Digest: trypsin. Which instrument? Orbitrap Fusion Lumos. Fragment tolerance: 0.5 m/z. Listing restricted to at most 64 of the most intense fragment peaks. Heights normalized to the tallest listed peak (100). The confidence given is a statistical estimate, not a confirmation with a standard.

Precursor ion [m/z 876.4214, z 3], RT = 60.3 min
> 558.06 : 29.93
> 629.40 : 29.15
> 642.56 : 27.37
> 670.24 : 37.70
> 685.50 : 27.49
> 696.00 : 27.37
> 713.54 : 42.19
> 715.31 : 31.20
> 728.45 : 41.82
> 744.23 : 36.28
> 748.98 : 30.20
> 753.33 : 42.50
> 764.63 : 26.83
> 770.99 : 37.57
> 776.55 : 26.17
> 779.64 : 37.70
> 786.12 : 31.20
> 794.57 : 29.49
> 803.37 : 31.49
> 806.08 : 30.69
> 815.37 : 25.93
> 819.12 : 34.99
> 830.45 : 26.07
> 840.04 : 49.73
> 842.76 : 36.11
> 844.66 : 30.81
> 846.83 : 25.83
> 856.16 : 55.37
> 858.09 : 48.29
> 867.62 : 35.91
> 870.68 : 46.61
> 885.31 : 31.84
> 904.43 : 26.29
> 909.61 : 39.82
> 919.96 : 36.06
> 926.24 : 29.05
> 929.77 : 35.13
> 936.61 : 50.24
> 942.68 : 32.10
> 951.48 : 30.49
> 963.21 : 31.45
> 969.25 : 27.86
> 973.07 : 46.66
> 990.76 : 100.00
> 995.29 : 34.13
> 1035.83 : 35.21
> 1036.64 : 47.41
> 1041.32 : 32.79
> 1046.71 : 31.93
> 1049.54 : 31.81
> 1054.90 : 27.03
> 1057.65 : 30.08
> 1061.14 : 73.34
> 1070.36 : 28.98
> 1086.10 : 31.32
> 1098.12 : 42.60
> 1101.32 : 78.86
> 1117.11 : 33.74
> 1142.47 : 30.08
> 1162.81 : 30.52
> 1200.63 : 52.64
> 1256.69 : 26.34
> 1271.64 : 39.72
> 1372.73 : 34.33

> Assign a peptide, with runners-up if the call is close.
HSAVYPTQEELTAVQNMVSHTER (99%)

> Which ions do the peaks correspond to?
558.06 [b5], 629.40 [y5], 728.45 [y6], 870.68 [prec-H2O 3+], 885.31 [b16 2+], 936.61 [y16 2+], 1035.83 [y18 2+], 1101.32 [y9], 1117.11 [y19 2+], 1142.47 [b10], 1162.81 [b21 2+], 1200.63 [y10], 1271.64 [y11], 1372.73 [y12]

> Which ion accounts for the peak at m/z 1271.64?
The peak at m/z 1271.64 is the ion y11, which here means the last 11 residues (AVQNMVSHTER), charge 1+.

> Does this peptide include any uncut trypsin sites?
No.